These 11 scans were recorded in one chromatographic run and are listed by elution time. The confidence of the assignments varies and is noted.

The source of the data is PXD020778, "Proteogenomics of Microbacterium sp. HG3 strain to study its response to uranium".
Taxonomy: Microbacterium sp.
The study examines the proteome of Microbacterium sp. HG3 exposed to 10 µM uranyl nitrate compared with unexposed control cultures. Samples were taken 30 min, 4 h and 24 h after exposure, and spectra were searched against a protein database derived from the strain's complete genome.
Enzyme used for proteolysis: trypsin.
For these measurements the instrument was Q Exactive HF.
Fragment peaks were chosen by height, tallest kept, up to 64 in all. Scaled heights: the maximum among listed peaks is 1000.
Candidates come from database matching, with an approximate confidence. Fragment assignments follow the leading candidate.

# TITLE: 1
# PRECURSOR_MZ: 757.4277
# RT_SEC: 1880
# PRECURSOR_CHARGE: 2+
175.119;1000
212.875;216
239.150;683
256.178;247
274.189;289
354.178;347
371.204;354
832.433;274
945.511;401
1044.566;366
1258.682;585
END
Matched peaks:
  175.119 y1
  239.150 b2-NH3
  256.178 b2
  354.178 b3-NH3
  371.204 b3
  832.433 y8
  945.511 y9
  1044.566 y10
  1258.682 y12
Peptide call: VRDVVINTAISGNR
Estimated confidence: 65%
Next best: VRDVVLNTAISGNR (25%)
Mass alone cannot separate the I and L versions.

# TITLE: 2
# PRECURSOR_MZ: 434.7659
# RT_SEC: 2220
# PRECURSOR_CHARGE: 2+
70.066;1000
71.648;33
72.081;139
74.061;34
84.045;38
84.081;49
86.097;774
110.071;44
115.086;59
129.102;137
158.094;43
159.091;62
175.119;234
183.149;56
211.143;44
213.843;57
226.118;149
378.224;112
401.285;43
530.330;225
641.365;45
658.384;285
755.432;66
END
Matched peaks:
  70.066 imm. P
  84.045 imm. E-H2O
  86.097 imm. L/I
  158.094 y1-NH3
  175.119 y1
  183.149 a2
  211.143 b2
  226.118 PQ internal
  378.224 y6^2+
  401.285 y3
  530.330 y4
  641.365 y5-NH3
  658.384 y5
  755.432 y6
Peptide call: LPQELIR
Estimated confidence: 99%
Next best: none
PTMs: none; Calculated monoisotopic mass: 867.5178 Da; Precursor error: -0.6 ppm

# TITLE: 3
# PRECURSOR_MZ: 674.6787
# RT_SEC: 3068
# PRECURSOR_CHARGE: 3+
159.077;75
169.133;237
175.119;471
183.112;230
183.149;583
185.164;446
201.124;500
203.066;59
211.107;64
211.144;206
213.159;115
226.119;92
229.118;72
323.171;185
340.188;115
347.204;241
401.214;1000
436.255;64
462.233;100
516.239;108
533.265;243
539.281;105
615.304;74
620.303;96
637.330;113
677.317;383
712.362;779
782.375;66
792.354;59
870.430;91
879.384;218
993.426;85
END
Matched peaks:
  159.077 GT internal
  175.119 y1
  183.149 PI-CO internal
  185.164 a2
  211.144 PI internal
  213.159 b2
  340.188 PIE internal
  401.214 y3
  516.239 y4
  539.281 PIEQA internal
  615.304 y5
  712.362 y6
  870.430 y8
Peptide call: LVPIEQAQDGTGTPVDPER
Estimated confidence: 90%
Next best: none
PTMs: none; Calculated monoisotopic mass: 2021.0065 Da; Precursor error: +3.8 ppm

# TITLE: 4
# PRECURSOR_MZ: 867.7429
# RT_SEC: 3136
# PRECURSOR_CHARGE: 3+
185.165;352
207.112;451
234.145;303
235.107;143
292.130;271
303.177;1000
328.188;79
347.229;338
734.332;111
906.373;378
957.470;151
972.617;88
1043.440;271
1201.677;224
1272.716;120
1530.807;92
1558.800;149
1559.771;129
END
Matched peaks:
  185.165 a2
  303.177 y2
  328.188 b3
  734.332 y6
  906.373 y8
  1043.440 y9
  1530.807 a15
  1558.800 b15
Peptide call: LVDELSDRGFNVGGVHGDMGQDQR
Estimated confidence: 60%
Next best: none

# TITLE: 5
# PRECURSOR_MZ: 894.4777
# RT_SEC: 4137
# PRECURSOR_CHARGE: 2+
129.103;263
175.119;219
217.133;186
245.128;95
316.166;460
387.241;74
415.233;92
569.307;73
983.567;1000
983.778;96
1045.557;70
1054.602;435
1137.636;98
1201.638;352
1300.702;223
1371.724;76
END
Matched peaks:
  175.119 y1
  217.133 PF-CO internal
  245.128 PF internal
  316.166 PFA internal
  415.233 PFAV internal
  569.307 b6-H2O
  983.567 y10
  1054.602 y11
  1137.636 y12-CH4SO
  1201.638 y12
  1300.702 y13
Peptide call: ATPFAVM(+15.99)APAQVAGSVVR
Estimated confidence: 90%
Next best: none
PTMs: oxidation on M7; Calculated monoisotopic mass: 1786.9400 Da; Precursor error: +0.5 ppm

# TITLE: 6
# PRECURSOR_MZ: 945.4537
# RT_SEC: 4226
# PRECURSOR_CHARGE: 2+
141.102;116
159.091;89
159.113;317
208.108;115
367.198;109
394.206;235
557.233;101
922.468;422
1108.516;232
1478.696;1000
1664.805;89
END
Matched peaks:
  159.091 imm. W
  208.108 b2-H2O
  394.206 b4-H2O
  557.233 PSWGE internal
  922.468 y8
  1108.516 y10
  1478.696 y13
  1664.805 y15
Peptide call: QPSVPSWGEPYSSIAER
Estimated confidence: 90%
Next best: none
PTMs: none; Calculated monoisotopic mass: 1888.8955 Da; Precursor error: -1.4 ppm

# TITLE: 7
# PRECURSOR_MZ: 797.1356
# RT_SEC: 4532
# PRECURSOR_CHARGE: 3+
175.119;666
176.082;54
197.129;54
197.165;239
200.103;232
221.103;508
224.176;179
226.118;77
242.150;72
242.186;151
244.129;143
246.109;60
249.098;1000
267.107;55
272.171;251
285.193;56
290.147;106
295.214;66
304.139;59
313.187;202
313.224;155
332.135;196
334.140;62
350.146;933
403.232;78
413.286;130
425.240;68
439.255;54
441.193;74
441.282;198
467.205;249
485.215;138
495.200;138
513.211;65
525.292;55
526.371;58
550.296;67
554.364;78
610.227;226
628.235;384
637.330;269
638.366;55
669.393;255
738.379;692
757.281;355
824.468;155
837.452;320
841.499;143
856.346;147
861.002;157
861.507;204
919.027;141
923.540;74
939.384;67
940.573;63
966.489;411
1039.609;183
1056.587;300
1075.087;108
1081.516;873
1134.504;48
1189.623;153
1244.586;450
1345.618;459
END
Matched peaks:
  175.119 y1
  200.103 AGA internal
  224.176 b2-H2O
  242.150 LAG internal
  242.186 b2
  272.171 y2
  295.214 b3-H2O
  313.187 LAGA internal
  313.224 b3
  413.286 a5
  439.255 b9-NH3^2+
  441.282 b5
  525.292 y4-NH3
  526.371 a6
  554.364 b6
  638.366 y5-NH3
  669.393 b7
  824.468 y7-NH3
  841.499 y7
  861.002 y15^2+
  861.507 y15^2+ M+1
  923.540 y8-NH3
  940.573 y8
Peptide call: KLAGALDKPVDEIVVSVLNRPR
Estimated confidence: 90%
Next best: none
PTMs: none; Calculated monoisotopic mass: 2388.3853 Da; Precursor error: -0.1 ppm; Protein: Class II fructose-bisphosphatase (glpX, A0ACD4B3B9)

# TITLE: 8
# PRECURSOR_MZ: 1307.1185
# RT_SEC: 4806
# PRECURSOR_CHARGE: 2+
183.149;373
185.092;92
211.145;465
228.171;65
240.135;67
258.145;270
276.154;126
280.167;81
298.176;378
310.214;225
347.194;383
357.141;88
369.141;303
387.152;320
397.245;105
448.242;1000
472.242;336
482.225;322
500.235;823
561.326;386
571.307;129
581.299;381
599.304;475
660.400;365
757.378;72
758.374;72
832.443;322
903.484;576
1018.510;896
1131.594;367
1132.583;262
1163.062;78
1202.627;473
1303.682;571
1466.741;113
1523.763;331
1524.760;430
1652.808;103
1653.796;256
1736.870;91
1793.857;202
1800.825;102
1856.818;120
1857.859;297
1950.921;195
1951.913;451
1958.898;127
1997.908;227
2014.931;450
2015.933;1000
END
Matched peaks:
  183.149 PL-CO internal
  185.092 SP internal
  211.145 PL internal
  258.145 y2-H2O
  276.154 y2
  280.167 SPL-H2O internal
  298.176 SPL internal
  310.214 PLV internal
  347.194 y3
  369.141 b4-H2O
  387.152 b4
  397.245 SPLV internal
  448.242 y4
  472.242 a5
  482.225 b5-H2O
  500.235 b5
  561.326 y5
  571.307 a6
  581.299 b6-H2O
  599.304 b6
  660.400 y6
  757.378 b8
  832.443 y8
  903.484 y9
  1018.510 y10
  1131.594 y11
  1202.627 y12
  1303.682 y13
  1466.741 y14
  1523.763 y15
  1524.760 y15 M+1
  1652.808 y16
  1997.908 y20-NH3
  2014.931 y20
  2015.933 y20 M+1
Peptide call: SDSPLVGTGM(+15.99)EGYTAIDAGDVITAEK
Estimated confidence: 50%
Next best: SDSPLVGTGM(+15.99)EGYTAIDAGDVLTAEK (50%)
Mass alone cannot separate the I and L versions.

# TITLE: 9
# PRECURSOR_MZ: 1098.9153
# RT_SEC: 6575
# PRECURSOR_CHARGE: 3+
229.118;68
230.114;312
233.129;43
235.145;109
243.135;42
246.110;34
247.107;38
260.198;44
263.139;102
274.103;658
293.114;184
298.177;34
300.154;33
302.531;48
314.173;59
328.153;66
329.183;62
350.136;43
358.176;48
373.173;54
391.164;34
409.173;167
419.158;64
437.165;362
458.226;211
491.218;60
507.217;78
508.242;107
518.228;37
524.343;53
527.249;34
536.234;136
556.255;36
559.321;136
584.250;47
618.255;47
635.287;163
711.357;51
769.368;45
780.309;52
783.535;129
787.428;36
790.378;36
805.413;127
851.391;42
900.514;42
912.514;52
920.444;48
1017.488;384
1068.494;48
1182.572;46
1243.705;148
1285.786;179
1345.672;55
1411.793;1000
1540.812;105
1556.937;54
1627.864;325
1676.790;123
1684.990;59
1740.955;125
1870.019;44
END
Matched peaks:
  246.110 a3
  260.198 y2
  274.103 b3
  298.177 PSL internal
  300.154 VAE internal
  314.173 AEL internal
  350.136 GEY internal
  409.173 a4
  419.158 b4-H2O
  437.165 b4
  508.242 a5
  518.228 b5-H2O
  524.343 PSLII internal
  536.234 b5
  780.309 b7
  783.535 y7
  1285.786 y12
  1684.990 y16
Peptide call: SGEYVEDVAELYAAIEAAKGETSKPSLIILK
Estimated confidence: 90%
Next best: none
PTMs: none; Calculated monoisotopic mass: 3293.7283 Da; Precursor error: -1.3 ppm
Probably mixed in: TQVELSEPAPFVLIDGDVLR (2+), giving b2 230.114, b3 329.183, b4 458.226, y5 559.321, y7 787.428, y8 900.514, y11 1243.705, y13 1411.793, y15 1627.864, y16 1740.955

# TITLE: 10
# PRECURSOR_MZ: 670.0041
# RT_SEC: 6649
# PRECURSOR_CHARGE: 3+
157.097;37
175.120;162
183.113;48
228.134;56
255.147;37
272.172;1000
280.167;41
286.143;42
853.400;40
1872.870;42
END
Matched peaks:
  175.120 y1
  228.134 b2
  255.147 y2-NH3
  272.172 y2
  853.400 y7
Peptide call: LNPSITMDGLLATMYDPR
Estimated confidence: 60%
Next best: none

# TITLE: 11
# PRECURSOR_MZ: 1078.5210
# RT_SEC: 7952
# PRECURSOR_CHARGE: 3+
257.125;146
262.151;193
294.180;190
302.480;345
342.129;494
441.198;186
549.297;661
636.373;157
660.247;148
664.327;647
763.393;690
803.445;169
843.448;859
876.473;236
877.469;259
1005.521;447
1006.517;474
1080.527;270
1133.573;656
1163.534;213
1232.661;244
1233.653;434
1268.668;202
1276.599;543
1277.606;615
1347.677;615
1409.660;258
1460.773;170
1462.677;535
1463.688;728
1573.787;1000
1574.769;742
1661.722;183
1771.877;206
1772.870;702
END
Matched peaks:
  262.151 y2
  342.129 PDE internal
  441.198 PDEV internal
  549.297 y5
  660.247 b7
  664.327 y6
  763.393 y7
  876.473 y8
  877.469 y8 M+1
  1005.521 y9
  1006.517 y9 M+1
  1133.573 y10
  1163.534 b11
  1232.661 y11
  1276.599 b12
  1277.606 b12 M+1
  1462.677 b13
  1463.688 b13 M+1
  1573.787 y14
  1771.877 y16
Peptide call: GSDGEDVFLKDIWPTPDEVQEIVDSSISR
Estimated confidence: 90%
Next best: none
PTMs: none; Calculated monoisotopic mass: 3232.5412 Da; Precursor error: -0.0 ppm